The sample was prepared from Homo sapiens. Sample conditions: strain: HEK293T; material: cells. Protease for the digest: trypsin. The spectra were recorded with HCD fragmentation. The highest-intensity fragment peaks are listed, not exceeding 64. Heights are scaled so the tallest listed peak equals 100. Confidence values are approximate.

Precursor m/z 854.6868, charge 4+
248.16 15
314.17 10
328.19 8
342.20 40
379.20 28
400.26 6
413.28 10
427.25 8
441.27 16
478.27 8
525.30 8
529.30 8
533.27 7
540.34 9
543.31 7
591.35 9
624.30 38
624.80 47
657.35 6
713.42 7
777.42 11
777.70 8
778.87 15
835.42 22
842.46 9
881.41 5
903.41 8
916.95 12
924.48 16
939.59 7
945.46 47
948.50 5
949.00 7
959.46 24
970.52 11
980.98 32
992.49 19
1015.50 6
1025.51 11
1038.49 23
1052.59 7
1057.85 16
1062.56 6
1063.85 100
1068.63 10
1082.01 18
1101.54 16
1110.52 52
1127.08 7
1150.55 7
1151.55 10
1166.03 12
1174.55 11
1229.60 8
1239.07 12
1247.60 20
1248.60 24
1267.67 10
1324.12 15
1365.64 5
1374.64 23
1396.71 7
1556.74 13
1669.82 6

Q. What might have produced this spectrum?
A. IIDVVKTGIEQGSDAGYLC(cam)ESQKFGELVMTK
Match confidence: 99%
Other possibilities: n/a

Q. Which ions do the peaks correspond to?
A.
mz,ion
248.16,y2
379.20,y3
478.27,y4
591.35,y5
777.42,y7
924.48,y8
1267.67,y11
1396.71,y12
1556.74,y13
778.87,y13++
1669.82,y14
835.42,y14++
916.95,y15++
945.46,y16++
980.98,y17++
1038.49,y18++
1082.01,y19++
1110.52,y20++
1174.55,y21++
1239.07,y22++
1324.12,y24++
1374.64,y25++
959.46,y26+++
992.49,y27+++
1025.51,y28+++
1063.85,y29+++
1101.54,y30+++
342.20,b3
441.27,b4
540.34,b5
939.59,b9
1068.63,b10
1166.03,y21-NH3++
1365.64,y25-H2O++
413.28,a4
314.17,internal DVV
328.19,internal IDV
400.26,internal KTGI
427.25,internal IDVV

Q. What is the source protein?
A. Trifunctional enzyme subunit alpha, mitochondrial (HADHA, P40939), residues 304 to 334.

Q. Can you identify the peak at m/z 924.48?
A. It is y8 at m/z 924.48: the last 8 residues (FGELVMTK), charge 1+.

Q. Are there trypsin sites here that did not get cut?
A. 2 skipped, after K6 and K23.

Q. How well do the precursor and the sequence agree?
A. The error is +3.8 ppm relative to the theoretical m/z of 854.6836.